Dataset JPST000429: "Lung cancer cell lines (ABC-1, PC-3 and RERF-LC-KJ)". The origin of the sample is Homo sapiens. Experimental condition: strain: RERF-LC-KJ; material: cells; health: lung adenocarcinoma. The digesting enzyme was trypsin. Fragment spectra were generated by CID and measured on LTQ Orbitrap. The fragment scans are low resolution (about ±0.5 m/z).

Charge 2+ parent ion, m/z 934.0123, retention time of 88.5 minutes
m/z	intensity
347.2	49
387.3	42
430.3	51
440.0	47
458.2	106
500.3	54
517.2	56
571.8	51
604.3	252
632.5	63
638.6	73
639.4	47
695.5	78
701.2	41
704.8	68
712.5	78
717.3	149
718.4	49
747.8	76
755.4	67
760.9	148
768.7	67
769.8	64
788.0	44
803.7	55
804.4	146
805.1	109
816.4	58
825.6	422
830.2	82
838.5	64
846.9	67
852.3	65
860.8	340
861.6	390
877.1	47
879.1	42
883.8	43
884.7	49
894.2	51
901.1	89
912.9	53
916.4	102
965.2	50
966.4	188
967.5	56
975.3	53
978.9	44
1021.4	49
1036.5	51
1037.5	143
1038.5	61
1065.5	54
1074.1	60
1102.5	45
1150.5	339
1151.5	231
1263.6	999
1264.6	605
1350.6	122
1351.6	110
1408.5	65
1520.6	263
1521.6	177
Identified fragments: y6+ 604.3; y7+ +I 717.3; y8+ +L 830.2; b9+ 966.4; b10+ +A 1037.5; b11+ +L 1150.5; b12+ +I 1263.6; b15++ +SGI 760.9; b16++ +E 825.6; y17++ or b17++ 860.8; y13+ or b13+ 1350.6; y7+ isotope 718.4; b9+ isotope 967.5; b10+ isotope 1038.5; b11+ isotope 1151.5; b12+ isotope 1264.6
Call: FGAQLAHIQALISGIEAQ
Est. probability: 0.99
Monoisotopic mass: 1865.9999 Da; Mass error: +5.4 ppm; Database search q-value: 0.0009; Protein: Keratin, type I cytoskeletal 19 (KRT19, P08727); Location: 331-348; Protein's organism: Homo sapiens